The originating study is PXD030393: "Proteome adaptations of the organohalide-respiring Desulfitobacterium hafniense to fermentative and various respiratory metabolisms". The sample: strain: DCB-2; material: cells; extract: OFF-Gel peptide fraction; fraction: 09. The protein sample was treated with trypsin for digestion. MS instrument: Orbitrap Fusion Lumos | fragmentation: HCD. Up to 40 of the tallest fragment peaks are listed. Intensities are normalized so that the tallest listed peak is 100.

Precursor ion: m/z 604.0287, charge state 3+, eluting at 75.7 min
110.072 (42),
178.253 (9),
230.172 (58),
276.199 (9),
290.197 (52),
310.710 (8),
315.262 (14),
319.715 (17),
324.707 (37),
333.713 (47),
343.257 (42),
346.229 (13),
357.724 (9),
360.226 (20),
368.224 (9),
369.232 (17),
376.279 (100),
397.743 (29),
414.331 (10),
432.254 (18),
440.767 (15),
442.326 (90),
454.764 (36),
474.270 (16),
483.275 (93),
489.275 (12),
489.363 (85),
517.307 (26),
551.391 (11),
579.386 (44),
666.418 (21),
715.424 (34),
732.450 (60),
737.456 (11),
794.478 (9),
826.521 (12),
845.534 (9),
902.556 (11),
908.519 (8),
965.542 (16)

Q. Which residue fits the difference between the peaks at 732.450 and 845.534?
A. The interval measures 113.084 and matches leucine or isoleucine (L/I), residue mass 113.084.

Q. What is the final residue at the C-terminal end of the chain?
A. It is lysine (K).

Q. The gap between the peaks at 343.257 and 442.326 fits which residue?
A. Here the gap is 99.069, a match for valine (V) with its residue mass of 99.068.

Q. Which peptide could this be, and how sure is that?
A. [+229.1629]-LVHSAGNGLQDIK[+229.1629] (0.99)

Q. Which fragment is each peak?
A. 110.072 -> immonium H | 230.172 -> cleaved tag | 290.197 -> b3²⁺ | 315.262 -> a1 | 324.707 -> b4-H2O²⁺ | 333.713 -> b4²⁺ | 343.257 -> b1 | 357.724 -> y4-H2O²⁺ | 360.226 -> b5-H2O²⁺ | 369.232 -> b5²⁺ | 376.279 -> y1 | 397.743 -> b6²⁺ | 414.331 -> a2 | 442.326 -> b2 | 454.764 -> b7²⁺ | 474.270 -> b8-H2O²⁺ | 483.275 -> b8²⁺ | 489.363 -> y2 | 551.391 -> a3 | 579.386 -> b3 | 666.418 -> b4 | 715.424 -> y4-NH3 | 732.450 -> y4 | 737.456 -> b5 | 794.478 -> b6 | 845.534 -> y5 | 902.556 -> y6 | 908.519 -> b7 | 965.542 -> b8

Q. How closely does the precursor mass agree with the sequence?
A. Calculated m/z 604.0244 implies an error of +7.1 ppm.

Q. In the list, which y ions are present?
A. y1, y2, y4, y5 and y6.